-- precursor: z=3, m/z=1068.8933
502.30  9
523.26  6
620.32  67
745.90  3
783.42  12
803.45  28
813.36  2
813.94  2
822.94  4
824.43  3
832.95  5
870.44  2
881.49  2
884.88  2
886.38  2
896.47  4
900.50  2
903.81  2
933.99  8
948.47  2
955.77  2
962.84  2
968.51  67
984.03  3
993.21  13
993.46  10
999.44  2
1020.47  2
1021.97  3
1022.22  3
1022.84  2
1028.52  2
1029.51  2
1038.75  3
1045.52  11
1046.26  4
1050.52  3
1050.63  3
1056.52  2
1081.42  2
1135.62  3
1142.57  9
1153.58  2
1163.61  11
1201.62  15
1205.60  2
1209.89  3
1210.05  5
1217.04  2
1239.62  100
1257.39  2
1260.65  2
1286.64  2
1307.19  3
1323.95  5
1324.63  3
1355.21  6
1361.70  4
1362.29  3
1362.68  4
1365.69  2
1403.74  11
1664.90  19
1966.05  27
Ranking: {"MGLPPPPIPPPPPLSSSFGVPPPPPGIHYQH": 0.90}
Calculated monoisotopic mass: 3203.6630 Da | Error: -1.5 ppm | Explained intensity: 65% | Bonds covered: 9 of 30 | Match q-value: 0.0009 | From protein: Cleavage and polyadenylation specificity factor subunit 7 (Cpsf7, Q8BTV2) | Residues: 235-265 | Neutral mass: 3203.658 Da
Fragment annotation:
502.30  9 = internal-PPPPI
523.26  6 = y(9)^2+
620.32  67 = y(11)^2+
745.90  3 = n/a
783.42  12 = n/a
803.45  28 = b(8)
813.36  2 = n/a
813.94  2 = n/a
822.94  4 = n/a
824.43  3 = n/a
832.95  5 = n/a
870.44  2 = n/a
881.49  2 = n/a
884.88  2 = n/a
886.38  2 = n/a
896.47  4 = n/a
900.50  2 = b(9)
903.81  2 = n/a
933.99  8 = n/a
948.47  2 = y(8)
955.77  2 = n/a
962.84  2 = n/a
968.51  67 = y(28)^3+
984.03  3 = n/a
993.21  13 = n/a
993.46  10 = n/a
999.44  2 = n/a
1020.47  2 = n/a
1021.97  3 = n/a
1022.22  3 = n/a
1022.84  2 = n/a
1028.52  2 = n/a
1029.51  2 = n/a
1038.75  3 = n/a
1045.52  11 = y(9)
1046.26  4 = n/a
1050.52  3 = n/a
1050.63  3 = n/a
1056.52  2 = n/a
1081.42  2 = n/a
1135.62  3 = n/a
1142.57  9 = y(10)
1153.58  2 = n/a
1163.61  11 = n/a
1201.62  15 = y(23)^2+
1205.60  2 = n/a
1209.89  3 = n/a
1210.05  5 = n/a
1217.04  2 = n/a
1239.62  100 = y(11)
1257.39  2 = n/a
1260.65  2 = n/a
1286.64  2 = n/a
1307.19  3 = n/a
1323.95  5 = n/a
1324.63  3 = n/a
1355.21  6 = y(26)^2+
1361.70  4 = n/a
1362.29  3 = n/a
1362.68  4 = n/a
1365.69  2 = n/a
1403.74  11 = y(27)^2+
1664.90  19 = n/a
1966.05  27 = b(20)

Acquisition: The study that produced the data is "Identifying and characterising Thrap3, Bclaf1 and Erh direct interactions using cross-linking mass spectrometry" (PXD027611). The sample was taken from Mus musculus. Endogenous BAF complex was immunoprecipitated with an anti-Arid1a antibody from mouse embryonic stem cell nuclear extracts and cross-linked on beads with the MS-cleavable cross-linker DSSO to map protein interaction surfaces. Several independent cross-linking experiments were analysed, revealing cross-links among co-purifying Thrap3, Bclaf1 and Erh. Sample details: strain: mouse embryonic stem cells; material: nuclear extract; treatment: DSSO cross-linking; extract: anti-ARID1A immunoprecipitation, high-pH reversed-phase fractionated. The protease used was trypsin. MS instrument: Orbitrap Fusion Lumos | fragmentation: CID.